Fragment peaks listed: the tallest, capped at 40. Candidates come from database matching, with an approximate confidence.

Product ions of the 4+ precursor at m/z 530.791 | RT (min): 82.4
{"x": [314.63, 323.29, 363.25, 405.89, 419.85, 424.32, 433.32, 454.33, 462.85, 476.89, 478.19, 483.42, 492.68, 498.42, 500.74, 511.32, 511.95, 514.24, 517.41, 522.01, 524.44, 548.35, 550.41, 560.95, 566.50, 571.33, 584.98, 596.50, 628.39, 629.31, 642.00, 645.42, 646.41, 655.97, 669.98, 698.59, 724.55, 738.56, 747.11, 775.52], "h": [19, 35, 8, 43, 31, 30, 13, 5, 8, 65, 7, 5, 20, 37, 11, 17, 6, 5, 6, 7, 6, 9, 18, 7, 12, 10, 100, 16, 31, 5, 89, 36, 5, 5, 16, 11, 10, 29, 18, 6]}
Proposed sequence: [TMT6plex]-GHFGPINS[Dehydrated]VAFHPDGK[TMT6plex] (probable)
Calculated mass: 2119.1369 Da
Matched intensity: 84%
Bond coverage: 13 of 15
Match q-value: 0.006
Source protein: Eukaryotic translation initiation factor 3 subunit I (EIF3I, Q13347)
Location: 283-298
Protein's organism: Homo sapiens
Fragment matches:
  433.32 y2 +GK[TMT6plex]
  548.35 y3 +D
  645.42 y4 +P
  323.29 y4++
  500.74 y7++ +AFH
  550.41 y8++ +V
  584.98 y9++ +S[Dehydrated]
  642.00 y10++ +N
  698.59 y11++ +I
  747.11 y12++ +P
  498.42 y12+++
  775.52 y13++ +G
  566.50 y14+++ +F
  424.32 b2 +[TMT6plex]-GH
  571.33 b3 +F
  628.39 b4 +G
  314.63 b4++
  363.25 b5++ +P
  419.85 b6++ +I
  476.89 b7++ +N
  511.32 b8++ +S[Dehydrated]
  560.95 b9++ +V
  596.50 b10++ +A
  669.98 b11++ +F
  738.56 b12++ +H
  629.31 b4 isotope
  646.41 y4 isotope

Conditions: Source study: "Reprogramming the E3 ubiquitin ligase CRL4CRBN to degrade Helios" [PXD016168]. Sample: Homo sapiens. Conditions of this sample: run type: fraction series; strain: Jurkat; material: cells; health: T-cell acute lymphoblastic leukemia cell line; time: 4 hours; tmt channels: vehicle (DMSO) x3, ALV1 1 µM, ALV2 1 µM; fraction: 11. Cleavage enzyme: trypsin. Instrument: Orbitrap Fusion Lumos (fragmentation by CID). Low-resolution MS/MS; allow 0.5 m/z on fragment masses.